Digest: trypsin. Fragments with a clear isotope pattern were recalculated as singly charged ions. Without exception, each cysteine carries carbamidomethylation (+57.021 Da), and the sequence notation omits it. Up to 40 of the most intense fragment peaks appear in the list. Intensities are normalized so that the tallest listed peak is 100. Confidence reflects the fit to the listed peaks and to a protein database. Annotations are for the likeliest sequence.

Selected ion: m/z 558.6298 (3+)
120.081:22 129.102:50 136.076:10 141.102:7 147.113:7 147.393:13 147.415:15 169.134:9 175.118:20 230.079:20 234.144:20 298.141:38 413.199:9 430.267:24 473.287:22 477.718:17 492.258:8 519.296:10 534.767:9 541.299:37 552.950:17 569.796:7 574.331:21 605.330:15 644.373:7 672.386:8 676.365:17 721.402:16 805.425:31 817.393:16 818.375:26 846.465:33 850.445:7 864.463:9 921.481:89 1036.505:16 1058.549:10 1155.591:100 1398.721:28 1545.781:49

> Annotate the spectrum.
{"y1": 175.118, "y6": 644.373, "y8": 864.463, "y9": 921.481, "y10": 1058.549, "y11": 1155.591, "y14": 1398.721, "y15": 1545.781, "b5": 519.296, "y11-NH3++": 569.796, "p-NH3+++": 552.950, "Imm-F": 120.081, "Imm-Y": 136.076}

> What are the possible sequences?
KFGSVPHGGYGLGLER
ID confidence: secure
Next best: none in contention

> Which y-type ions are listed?
y1, y6, y8, y9, y10, y11, y14 and y15.

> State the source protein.
Asparagine--tRNA ligase, cytoplasmic (LOC118274672, A0A2H1VNU9, Spodoptera frugiperda), residues 510 to 525; number of other genes with the same peptide: 1.